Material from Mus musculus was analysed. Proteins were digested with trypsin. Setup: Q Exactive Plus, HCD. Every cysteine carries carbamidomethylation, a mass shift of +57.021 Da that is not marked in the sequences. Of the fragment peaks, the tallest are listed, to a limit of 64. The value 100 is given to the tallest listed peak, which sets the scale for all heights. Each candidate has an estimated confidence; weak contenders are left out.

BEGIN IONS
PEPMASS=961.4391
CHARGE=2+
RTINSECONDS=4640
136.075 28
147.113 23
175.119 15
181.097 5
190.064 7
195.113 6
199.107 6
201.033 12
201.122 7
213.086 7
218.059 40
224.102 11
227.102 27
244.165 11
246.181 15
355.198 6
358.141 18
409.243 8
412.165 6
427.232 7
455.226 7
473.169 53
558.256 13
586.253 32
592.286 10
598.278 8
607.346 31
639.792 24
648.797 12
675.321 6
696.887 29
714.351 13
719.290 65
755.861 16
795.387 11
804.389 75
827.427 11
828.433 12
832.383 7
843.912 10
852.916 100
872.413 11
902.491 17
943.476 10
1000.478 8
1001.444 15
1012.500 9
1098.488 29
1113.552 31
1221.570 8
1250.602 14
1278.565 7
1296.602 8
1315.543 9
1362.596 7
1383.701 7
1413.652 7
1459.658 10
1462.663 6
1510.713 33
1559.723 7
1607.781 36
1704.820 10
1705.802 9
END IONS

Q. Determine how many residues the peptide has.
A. 16 residues long.

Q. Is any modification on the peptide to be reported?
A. No reportable modification.

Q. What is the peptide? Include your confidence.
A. GCPPPYHTFEEPTYVK
Chance of being right: 99%
Other contenders: none

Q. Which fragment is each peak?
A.
Y immonium 136.075
y(1) 147.113
internal PT-H2O 181.097
a(2) 190.064
internal PP 195.113
internal PT 199.107
b(2) 218.059
internal EP 227.102
y(2) 246.181
y(3) 409.243
b(4) 412.165
internal PPPY 455.226
internal PPPYH 592.286
y(5) 607.346
y(12)^2+ 755.861
y(13)-H2O^2+ 795.387
y(13)^2+ 804.389
y(14)-H2O^2+ 843.912
y(14)^2+ 852.916
y(8) 1012.500
y(9) 1113.552
y(10) 1250.602
b(11) 1315.543
y(11) 1413.652
y(12) 1510.713
y(13) 1607.781
y(14) 1704.820

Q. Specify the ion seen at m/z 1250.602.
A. m/z 1250.602, ion y(10), the last 10 residues (HTFEEPTYVK), charge 1+.